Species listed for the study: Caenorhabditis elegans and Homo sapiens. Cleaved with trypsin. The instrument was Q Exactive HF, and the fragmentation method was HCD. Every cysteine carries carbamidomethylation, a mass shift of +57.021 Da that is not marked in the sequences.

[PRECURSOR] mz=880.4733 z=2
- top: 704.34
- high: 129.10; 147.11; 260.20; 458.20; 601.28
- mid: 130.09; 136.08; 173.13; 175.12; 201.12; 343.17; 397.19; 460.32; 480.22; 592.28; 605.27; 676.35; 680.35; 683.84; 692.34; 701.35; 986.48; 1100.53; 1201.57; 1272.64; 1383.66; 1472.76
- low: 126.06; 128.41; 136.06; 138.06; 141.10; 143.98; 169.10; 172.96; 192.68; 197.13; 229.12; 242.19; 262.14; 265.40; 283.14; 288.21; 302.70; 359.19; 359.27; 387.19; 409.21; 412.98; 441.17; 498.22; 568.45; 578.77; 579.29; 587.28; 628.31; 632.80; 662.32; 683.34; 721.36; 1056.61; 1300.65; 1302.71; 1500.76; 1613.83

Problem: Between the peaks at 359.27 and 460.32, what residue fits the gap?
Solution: They sit 101.05 apart, and that matches threonine (T) (residue mass 101.05).

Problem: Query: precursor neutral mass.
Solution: (m/z − 1.00728) × 2 = 1758.932 Da.

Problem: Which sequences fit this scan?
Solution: RADDFVPNANTVTVLK
Match probability: 99%

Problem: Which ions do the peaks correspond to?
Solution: 129.10 (y(1)-H2O+), 130.09 (y(1)-NH3+), 147.11 (y(1)+), 173.13 (internal TV-CO), 197.13 (internal VP), 201.12 (internal TV), 242.19 (y(2)-H2O+), 260.20 (y(2)+), 283.14 (internal PNA), 343.17 (b(3)+), 359.27 (y(3)+), 397.19 (internal PNAN), 441.17 (b(4)-NH3+), 458.20 (b(4)+), 460.32 (y(4)+), 592.28 (b(11)-H2O++), 601.28 (b(11)++), 605.27 (b(5)+), 676.35 (a(6)+), 692.34 (b(13)-H2O++), 701.35 (b(13)++), 704.34 (b(6)+), 986.48 (b(9)+), 1056.61 (y(10)+), 1100.53 (b(10)+), 1201.57 (b(11)+), 1272.64 (a(12)+), 1300.65 (b(12)+), 1383.66 (b(13)-H2O+), 1500.76 (b(14)+), 1613.83 (b(15)+)

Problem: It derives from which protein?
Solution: TraB domain-containing protein (CELE_F38A5.2, H2KZA2, Caenorhabditis elegans), residues 113 to 128.

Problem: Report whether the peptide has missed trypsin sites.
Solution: The count is 1, after R1.